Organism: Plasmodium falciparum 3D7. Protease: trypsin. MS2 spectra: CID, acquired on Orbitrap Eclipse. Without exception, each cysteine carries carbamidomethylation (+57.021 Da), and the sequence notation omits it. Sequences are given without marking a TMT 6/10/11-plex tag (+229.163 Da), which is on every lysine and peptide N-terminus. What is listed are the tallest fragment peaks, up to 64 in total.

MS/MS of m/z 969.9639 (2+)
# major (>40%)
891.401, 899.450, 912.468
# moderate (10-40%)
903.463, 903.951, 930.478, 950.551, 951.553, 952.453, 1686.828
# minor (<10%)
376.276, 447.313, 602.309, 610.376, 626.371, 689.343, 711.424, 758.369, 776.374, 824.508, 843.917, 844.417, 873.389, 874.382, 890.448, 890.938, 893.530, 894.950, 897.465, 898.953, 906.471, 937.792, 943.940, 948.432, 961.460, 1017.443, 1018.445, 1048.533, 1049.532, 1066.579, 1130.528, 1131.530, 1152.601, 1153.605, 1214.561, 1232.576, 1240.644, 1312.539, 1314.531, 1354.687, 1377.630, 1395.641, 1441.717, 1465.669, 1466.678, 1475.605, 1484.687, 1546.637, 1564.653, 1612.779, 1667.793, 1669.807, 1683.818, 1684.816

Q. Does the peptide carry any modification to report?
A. Yes, phosphorylation on S9.

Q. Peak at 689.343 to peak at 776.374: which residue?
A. Gap: 87.031 | Match: serine (S) | Residue mass: 87.032

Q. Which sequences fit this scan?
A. GNSNSSDGS[Phospho]ITYAK
Match confidence: near certain
Lower-ranked matches: nothing close

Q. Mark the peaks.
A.
y1: 376.276
y2: 447.313
y3: 610.376
y4: 711.424
y5: 824.508
y7: 1048.533
b4: 602.309
b5: 689.343
b6: 776.374
b7: 891.401
y6-H3PO4: 893.530
y7-H3PO4: 950.551
y9-H3PO4: 1152.601
y9-H2O: 1232.576
b6-H2O: 758.369
b7-H2O: 873.389
b7-NH3: 874.382
b9-H3PO4: 1017.443
b10-H3PO4: 1130.528
b13-H3PO4: 1465.669
b13-NH3: 1546.637
precursor-NH3^2+: 961.460
b9-H3PO4 isotope: 1018.445
b10-H3PO4 isotope: 1131.530

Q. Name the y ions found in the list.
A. y1, y2, y3, y4, y5 and y7.

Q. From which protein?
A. AP2 domain transcription factor, putative (PF3D7_1107800, Q8IIS4), residues 1599 to 1612.